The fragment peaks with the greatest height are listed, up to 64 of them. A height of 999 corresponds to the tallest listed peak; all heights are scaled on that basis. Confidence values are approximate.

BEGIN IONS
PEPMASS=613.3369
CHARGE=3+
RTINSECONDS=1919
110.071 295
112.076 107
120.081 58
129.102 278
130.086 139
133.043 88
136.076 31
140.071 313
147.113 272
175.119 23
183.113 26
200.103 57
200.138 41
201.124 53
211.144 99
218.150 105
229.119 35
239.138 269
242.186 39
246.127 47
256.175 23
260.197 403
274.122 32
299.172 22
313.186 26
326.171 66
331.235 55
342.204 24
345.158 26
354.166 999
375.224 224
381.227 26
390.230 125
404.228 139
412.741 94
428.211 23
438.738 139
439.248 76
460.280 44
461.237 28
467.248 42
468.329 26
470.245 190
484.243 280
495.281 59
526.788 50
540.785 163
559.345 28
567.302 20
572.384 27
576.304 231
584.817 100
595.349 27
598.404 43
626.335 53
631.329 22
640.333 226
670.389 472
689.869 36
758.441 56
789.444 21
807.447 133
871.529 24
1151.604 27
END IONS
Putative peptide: VRVLSDHC[Carbamidomethyl]LAQVELAK
Estimated probability: 0.99
Modifications: carbamidomethylation on C8; Molecular formula: C79H136N24O24S; Calculated monoisotopic mass: 1836.9880 Da; Matched intensity: 51%; Order not shown by the fragments: V1-R2, V3-L4, S5-D6
Fragment annotation: y1 147.113 | y2 218.150 | y3 331.235 | y4 460.280 | y5 559.345 | y7 758.441 | y8 871.529 | y10++ 584.817 | b2 256.175 | b4 468.329 | b6 670.389 | b7 807.447 | b7++ 404.228 | b8++ 484.243 | b9++ 540.785 | b10 1151.604 | b10++ 576.304 | b11++ 640.333 | b12++ 689.869 | y1-H2O 129.102 | y1-NH3 130.086 | y2-H2O 200.138 | y2-NH3 201.124 | b2-NH3++ 120.081 | b7-H2O 789.444 | b10-H2O++ 567.302 | b11-H2O++ 631.329 | internal AQ 200.103 | internal VE 229.119 | internal C[Carbamidomethyl]L-CO 246.127 | internal C[Carbamidomethyl]L 274.122 | internal AQV 299.172 | internal LAQ 313.186 | internal VEL 342.204 | internal C[Carbamidomethyl]LA 345.158 | internal AQVE 428.211 | imm. H 110.071 | imm. C(cam) 133.043

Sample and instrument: Sample details: run type: standard. Note that fragmentation was by HCD. Material: synthetic peptides.